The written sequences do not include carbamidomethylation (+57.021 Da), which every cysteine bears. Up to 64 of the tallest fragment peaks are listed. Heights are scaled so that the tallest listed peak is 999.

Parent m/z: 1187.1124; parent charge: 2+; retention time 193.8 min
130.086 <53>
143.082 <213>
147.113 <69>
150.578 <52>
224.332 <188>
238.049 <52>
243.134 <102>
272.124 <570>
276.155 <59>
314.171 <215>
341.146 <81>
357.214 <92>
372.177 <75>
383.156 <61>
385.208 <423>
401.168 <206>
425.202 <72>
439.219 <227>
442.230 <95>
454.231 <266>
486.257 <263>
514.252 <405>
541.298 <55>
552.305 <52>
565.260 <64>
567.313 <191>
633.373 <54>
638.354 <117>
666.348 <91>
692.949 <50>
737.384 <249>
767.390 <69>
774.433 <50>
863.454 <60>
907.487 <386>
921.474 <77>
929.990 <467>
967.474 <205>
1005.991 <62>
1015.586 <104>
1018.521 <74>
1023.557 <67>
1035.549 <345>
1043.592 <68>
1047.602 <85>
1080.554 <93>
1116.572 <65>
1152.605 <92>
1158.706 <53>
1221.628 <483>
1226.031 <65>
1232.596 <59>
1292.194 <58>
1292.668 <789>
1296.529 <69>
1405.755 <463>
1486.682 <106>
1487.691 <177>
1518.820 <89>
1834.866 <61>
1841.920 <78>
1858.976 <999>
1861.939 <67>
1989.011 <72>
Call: AAELEPDQLLAWQGLANLYEK at M+1
Match confidence: 90%
Modified residues: none | Calculated monoisotopic mass: 2371.2060 Da | Backbone bonds with an ion: 15 of 20 | From protein: Superkiller complex protein 3 (SKIC3, Q6PGP7) | Position in protein: 66-86 | Species: Homo sapiens | Measured neutral mass: 2372.210 Da (M+1 peak)
Explained peaks: 1858.976 y16, 1292.668 y11, 272.124 b3, 1221.628 y10, 929.990 y16++, 1405.755 y12, 385.208 b4, 514.252 b5, 907.487 y8, 1035.549 y9, 454.231 internal PDQL, 486.257 a5, 737.384 y6, 439.219 y3, 314.171 internal AEL, 143.082 b2, 967.474 b9, 567.313 internal PDQLL, 638.354 internal PDQLLA, 243.134 internal EL, 1080.554 b10, 357.214 a4, 666.348 y5, 341.146 internal PDQ, 921.474 y16-NH3++, 372.177 internal ELE, 1018.521 y9-NH3, 147.113 y1, 276.155 y2, 130.086 y1-NH3, 552.305 y4

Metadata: The biological source of the sample is Homo sapiens. Recorded for this sample: material: cells; strain: 143B.TK- and its rho0 derivative (mixed); method: SILAC labelling, Q Exactive; silac mix: rho0 cells versus parental 143B.TK- cells. Peptides were generated by digestion with trypsin. Fragmentation | HCD.